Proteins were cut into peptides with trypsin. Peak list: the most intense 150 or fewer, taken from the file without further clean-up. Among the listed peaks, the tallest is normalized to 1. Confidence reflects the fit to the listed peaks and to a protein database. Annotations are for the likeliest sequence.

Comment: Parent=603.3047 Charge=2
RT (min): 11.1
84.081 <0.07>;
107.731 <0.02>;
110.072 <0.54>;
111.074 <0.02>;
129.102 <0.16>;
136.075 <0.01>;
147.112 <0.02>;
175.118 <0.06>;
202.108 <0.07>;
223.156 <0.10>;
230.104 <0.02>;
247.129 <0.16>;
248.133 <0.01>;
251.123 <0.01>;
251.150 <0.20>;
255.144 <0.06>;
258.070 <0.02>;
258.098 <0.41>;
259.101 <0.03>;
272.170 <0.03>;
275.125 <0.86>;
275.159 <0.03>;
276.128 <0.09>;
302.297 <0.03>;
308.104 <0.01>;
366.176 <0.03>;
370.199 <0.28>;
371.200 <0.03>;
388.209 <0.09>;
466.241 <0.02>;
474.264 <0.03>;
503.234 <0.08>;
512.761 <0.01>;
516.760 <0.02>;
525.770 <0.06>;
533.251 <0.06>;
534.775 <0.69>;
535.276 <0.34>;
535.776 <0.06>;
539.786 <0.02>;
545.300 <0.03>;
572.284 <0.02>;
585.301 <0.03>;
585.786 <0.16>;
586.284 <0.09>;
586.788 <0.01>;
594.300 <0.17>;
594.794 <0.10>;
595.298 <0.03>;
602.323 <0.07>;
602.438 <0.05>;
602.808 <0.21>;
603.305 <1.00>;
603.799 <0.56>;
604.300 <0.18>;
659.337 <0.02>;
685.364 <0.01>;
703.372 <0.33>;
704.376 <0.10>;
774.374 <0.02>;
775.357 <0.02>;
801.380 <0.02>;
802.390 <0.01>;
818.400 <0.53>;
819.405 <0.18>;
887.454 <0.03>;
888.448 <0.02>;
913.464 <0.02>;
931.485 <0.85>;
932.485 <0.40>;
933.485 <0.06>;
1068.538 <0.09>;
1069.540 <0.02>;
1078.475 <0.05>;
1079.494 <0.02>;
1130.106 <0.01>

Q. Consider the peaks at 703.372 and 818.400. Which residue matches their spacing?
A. That is a gap of 115.028, so it matches asparagine (N) with deamidation (residue mass 115.027).

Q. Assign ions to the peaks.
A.
- y1 +R, 175.118
- y2 +P, 272.170
- y4 +TT, 474.264
- y5 +A, 545.300
- y7 +GT, 703.372
- y8 +N[+0.9840], 818.400
- y9 +L, 931.485
- y9(2+), 466.241
- y10 +H, 1068.538
- y10(2+), 534.775
- b2 +HH, 275.125
- b3 +L, 388.209
- b4 +N[+0.9840], 503.234
- y2-NH3, 255.144
- y7-H2O, 685.364
- y8-NH3, 801.380
- y9-H2O, 913.464
- y10-H2O(2+), 525.770
- b3-H2O, 370.199
- a2, 247.129
- p-H2O(2+), 594.300
- p-NH3(2+), 594.794
- p(2+), 603.305
- internal HL-CO, 223.156
- internal HL, 251.150
- internal HLN[+0.9840], 366.176
- immonium H, 110.072
- immonium H isotope, 111.074
- a2 isotope, 248.133
- b2 isotope, 276.128
- b3-H2O isotope, 371.200
- y10(2+) isotope, 535.276
- y10(2+) 2nd isotope, 535.776
- p-NH3(2+) isotope, 595.298
- y7 isotope, 704.376
- y8-NH3 isotope, 802.390
- y8 isotope, 819.405
- y9 isotope, 932.485
- y9 2nd isotope, 933.485
- y10 isotope, 1069.540

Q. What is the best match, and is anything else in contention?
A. HHLN[+0.9840]GTATTPR (0.99)

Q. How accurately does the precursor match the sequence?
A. The theoretical value, m/z 603.3047, yields a relative error of 0.0 ppm.

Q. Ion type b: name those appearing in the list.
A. b2, b3 and b4.

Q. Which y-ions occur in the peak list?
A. y1, y2, y4, y5, y7, y8, y9 and y10.